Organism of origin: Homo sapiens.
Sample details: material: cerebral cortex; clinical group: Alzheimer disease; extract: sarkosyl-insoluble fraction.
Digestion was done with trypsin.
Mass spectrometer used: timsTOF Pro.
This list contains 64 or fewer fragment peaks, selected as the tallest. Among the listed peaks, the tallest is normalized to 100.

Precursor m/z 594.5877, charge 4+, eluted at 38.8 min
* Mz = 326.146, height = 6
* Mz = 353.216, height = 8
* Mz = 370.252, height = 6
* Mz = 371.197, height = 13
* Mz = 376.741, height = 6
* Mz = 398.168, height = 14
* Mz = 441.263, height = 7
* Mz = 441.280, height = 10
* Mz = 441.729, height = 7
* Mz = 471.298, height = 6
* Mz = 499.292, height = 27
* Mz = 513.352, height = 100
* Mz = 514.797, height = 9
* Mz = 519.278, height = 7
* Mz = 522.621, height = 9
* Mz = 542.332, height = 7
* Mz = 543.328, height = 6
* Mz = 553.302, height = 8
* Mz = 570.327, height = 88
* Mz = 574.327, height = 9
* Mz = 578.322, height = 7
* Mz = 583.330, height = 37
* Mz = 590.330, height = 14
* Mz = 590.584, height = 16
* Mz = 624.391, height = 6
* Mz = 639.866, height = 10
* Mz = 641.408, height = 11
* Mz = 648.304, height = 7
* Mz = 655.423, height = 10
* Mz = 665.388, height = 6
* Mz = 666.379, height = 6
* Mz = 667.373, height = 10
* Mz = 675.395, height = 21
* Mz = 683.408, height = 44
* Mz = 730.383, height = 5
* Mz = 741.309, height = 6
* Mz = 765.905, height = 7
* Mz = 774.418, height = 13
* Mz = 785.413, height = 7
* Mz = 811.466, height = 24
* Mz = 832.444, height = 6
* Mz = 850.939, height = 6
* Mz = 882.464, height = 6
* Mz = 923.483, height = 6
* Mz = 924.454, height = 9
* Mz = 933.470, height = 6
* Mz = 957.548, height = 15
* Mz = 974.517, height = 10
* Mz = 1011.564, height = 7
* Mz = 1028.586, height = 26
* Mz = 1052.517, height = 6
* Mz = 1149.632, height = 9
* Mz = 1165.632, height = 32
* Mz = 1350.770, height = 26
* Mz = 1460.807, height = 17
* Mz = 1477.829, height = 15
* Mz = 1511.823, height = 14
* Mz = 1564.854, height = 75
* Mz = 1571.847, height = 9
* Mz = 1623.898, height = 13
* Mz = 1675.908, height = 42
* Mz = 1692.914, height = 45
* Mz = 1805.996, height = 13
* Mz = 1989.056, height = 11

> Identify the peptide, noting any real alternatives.
KAAVEALQSQALHATSQQPLRK (secure)

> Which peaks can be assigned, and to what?
513.352 is y4 | 641.408 is y5 +Q | 957.548 is y8 +TSQ | 1028.586 is y9 +A | 514.797 is y9++ | 1165.632 is y10 +H | 583.330 is y10++ | 639.866 is y11++ +L | 675.395 is y12++ +A | 1477.829 is y13 +Q | 1564.854 is y14 +S | 1692.914 is y15 +Q | 1805.996 is y16 +L | 370.252 is b4 | 499.292 is b5 +E | 570.327 is b6 +A | 683.408 is b7 +L | 811.466 is b8 +Q | 624.391 is y5-NH3 | 1011.564 is y9-NH3 | 574.327 is y10-H2O++ | 1460.807 is y13-NH3 | 774.418 is y14-NH3++ | 1675.908 is y15-NH3 | 1989.056 is y18-NH3 | 353.216 is b4-NH3 | 553.302 is b6-NH3 | 665.388 is b7-H2O | 666.379 is b7-NH3 | 923.483 is b18-NH3++ | 542.332 is a6 | 590.330 is precursor-NH3++++ | 590.584 is precursor-NH3++++ isotope

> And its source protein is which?
Septin-8 (SEPTIN8, Q92599), residues 402 to 423.

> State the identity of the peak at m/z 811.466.
The ion b8 gives the peak at m/z 811.466; it corresponds to the first 8 residues (KAAVEALQ), charge 1+.

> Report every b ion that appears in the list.
b4, b5, b6, b7 and b8.